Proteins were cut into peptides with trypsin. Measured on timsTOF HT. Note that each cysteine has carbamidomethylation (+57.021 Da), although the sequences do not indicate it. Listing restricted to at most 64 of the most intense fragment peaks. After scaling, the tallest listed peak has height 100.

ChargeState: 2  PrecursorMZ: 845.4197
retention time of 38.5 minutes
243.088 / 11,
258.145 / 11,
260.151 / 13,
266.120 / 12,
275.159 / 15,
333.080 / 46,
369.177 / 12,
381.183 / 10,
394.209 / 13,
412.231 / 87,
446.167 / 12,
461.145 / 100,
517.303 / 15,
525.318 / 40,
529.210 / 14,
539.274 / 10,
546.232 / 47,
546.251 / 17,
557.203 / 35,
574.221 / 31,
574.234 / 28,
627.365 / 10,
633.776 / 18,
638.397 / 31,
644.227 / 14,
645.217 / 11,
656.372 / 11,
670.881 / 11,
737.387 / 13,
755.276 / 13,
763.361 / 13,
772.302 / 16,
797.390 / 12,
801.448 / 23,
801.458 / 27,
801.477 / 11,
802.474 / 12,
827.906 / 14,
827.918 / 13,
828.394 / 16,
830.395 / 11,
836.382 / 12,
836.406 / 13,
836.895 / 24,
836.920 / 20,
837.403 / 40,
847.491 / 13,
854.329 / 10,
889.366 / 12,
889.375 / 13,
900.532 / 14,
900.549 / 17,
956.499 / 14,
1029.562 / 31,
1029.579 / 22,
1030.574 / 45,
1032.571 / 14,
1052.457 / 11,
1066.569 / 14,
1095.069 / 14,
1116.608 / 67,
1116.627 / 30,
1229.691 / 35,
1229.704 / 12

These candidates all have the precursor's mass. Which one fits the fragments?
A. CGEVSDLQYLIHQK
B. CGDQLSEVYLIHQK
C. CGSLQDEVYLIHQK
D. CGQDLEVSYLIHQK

B, namely CGDQLSEVYLIHQK. The b and y ion matches total 6 for A, 12 for B, 8 for C and 9 for D.

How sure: 99%
Marked peaks: b4 (461.145); y3 (412.231); y9 (1116.608); a5 (546.232); b3 (333.080); precursor-NH3^2+ iso1 (837.403); y4 (525.318); y10 (1229.691); b5-NH3 (557.203); y5 (638.397); b5 (574.234); y6 (801.458); precursor-NH3^2+ (836.895); y8 (1029.579); b7-H2O (772.302); b6-NH3 (644.227); y7 (900.532); precursor-H2O^2+ (836.406); b13-H2O^2+ (763.361); b8 (889.375); y2-NH3 (258.145)